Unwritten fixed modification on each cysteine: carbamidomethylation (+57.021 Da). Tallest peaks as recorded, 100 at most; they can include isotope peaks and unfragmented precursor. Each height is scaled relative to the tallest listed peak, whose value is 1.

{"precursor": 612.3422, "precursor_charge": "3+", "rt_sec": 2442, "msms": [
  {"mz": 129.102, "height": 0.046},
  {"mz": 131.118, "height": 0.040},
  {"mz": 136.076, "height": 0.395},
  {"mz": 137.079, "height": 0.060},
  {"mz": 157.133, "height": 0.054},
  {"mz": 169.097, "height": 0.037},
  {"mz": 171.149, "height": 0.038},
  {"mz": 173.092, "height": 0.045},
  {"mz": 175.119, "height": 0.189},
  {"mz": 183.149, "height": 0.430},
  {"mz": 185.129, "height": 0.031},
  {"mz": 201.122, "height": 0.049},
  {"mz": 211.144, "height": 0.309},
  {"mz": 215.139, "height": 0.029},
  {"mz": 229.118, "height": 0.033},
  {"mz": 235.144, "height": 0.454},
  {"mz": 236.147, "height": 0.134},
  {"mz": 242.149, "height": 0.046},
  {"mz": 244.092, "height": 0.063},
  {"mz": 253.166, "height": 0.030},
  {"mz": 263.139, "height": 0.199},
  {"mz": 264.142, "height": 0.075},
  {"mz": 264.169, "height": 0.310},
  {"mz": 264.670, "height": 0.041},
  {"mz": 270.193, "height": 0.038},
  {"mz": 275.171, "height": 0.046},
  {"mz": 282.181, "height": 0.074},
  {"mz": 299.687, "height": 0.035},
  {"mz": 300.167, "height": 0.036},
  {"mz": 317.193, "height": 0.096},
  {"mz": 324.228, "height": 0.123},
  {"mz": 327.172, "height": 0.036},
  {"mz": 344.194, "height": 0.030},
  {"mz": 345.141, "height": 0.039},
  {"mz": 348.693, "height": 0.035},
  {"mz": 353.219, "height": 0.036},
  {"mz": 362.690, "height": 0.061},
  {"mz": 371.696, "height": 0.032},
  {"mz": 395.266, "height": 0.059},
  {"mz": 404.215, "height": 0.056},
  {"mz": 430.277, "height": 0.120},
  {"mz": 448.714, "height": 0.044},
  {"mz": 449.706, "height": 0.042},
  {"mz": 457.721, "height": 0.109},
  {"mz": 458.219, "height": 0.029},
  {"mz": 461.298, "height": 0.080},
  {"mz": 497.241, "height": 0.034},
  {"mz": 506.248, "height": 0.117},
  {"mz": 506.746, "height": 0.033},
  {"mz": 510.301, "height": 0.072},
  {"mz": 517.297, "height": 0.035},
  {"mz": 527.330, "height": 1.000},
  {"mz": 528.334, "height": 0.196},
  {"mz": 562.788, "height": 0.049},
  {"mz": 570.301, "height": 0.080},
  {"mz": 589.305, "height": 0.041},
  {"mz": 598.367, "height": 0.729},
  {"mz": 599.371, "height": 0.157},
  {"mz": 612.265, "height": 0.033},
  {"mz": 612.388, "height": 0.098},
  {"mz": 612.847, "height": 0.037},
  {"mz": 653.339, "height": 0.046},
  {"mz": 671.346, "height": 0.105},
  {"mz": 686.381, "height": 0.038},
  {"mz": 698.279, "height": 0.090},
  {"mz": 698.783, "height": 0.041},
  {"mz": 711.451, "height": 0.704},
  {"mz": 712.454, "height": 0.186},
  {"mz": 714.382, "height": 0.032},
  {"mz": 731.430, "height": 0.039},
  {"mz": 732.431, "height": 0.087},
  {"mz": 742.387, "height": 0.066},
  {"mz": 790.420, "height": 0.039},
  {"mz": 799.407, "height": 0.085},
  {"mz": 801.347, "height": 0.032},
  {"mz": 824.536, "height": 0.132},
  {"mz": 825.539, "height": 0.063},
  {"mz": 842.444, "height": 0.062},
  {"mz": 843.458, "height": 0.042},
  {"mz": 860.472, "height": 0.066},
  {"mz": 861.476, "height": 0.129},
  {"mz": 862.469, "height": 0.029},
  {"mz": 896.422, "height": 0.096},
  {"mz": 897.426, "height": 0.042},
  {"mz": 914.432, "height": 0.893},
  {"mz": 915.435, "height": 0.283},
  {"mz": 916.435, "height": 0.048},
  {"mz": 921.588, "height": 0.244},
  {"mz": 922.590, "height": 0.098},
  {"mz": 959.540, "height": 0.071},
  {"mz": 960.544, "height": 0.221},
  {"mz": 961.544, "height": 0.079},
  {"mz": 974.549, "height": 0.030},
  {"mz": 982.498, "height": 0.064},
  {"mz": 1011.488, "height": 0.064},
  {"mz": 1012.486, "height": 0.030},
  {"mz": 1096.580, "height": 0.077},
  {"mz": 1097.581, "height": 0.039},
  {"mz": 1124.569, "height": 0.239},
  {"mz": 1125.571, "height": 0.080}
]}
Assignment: IRDGQTAGDPLLAPLAAR, very high
Precursor mass error: -0.7 ppm | Bonds covered: 14 of 17 | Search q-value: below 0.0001 | Organism: Myxococcus xanthus | Precursor neutral mass: 1834.005 Da | Stretches of unproven order: D3-Q5
Assignments: 157.133 [internal LA-CO] | 169.097 [internal AP] | 173.092 [internal TA] | 175.119 [y(1)+] | 183.149 [internal PL-CO] | 185.129 [internal LA] | 211.144 [internal PL] | 244.092 [internal AGD] | 253.166 [b(2)-NH3+] | 264.169 [y(5)++] | 264.670 [y(5)++ isotope] | 270.193 [b(2)+] | 282.181 [internal LAP] | 299.687 [y(6)++] | 300.167 [y(3)-NH3+] | 317.193 [y(3)+] | 324.228 [internal PLL] | 327.172 [b(6)-H2O++] | 345.141 [internal TAGD] | 353.219 [internal APLA] | 362.690 [b(7)-H2O++] | 371.696 [b(7)++] | 395.266 [internal PLLA] | 430.277 [y(4)+] | 448.714 [b(9)-H2O++] | 457.721 [b(9)++] | 458.219 [b(9)++ isotope] | 461.298 [y(9)++] | 497.241 [b(10)-H2O++] | 506.248 [b(10)++] | 506.746 [b(10)++ isotope] | 510.301 [y(5)-NH3+] | 527.330 [y(5)+] | 528.334 [y(5)+ isotope] | 562.788 [b(11)++] | 570.301 [b(5)+] | 598.367 [y(6)+] | 599.371 [y(6)+ isotope] | 653.339 [b(6)-H2O+] | 671.346 [b(6)+] | 711.451 [y(7)+] | 712.454 [y(7)+ isotope] | 742.387 [b(7)+] | 799.407 [b(8)+] | 824.536 [y(8)+] | 825.539 [y(8)+ isotope] | 861.476 [y(17)++] | 896.422 [b(9)-H2O+] | 897.426 [b(9)-H2O+ isotope] | 914.432 [b(9)+] | 915.435 [b(9)+ isotope] | 916.435 [b(9)+ 2nd isotope] | 921.588 [y(9)+] | 922.590 [y(9)+ isotope] | 1011.488 [b(10)+] | 1012.486 [b(10)+ isotope] | 1096.580 [a(11)+] | 1097.581 [a(11)+ isotope] | 1124.569 [b(11)+] | 1125.571 [b(11)+ isotope]

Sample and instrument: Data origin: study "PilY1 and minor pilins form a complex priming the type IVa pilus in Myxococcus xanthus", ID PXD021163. Material from Myxococcus xanthus DK 1622 was analysed. Recorded for this sample: strain: DK1622 derivative. The proteins underwent trypsin digestion. Note that the instrument was Q Exactive.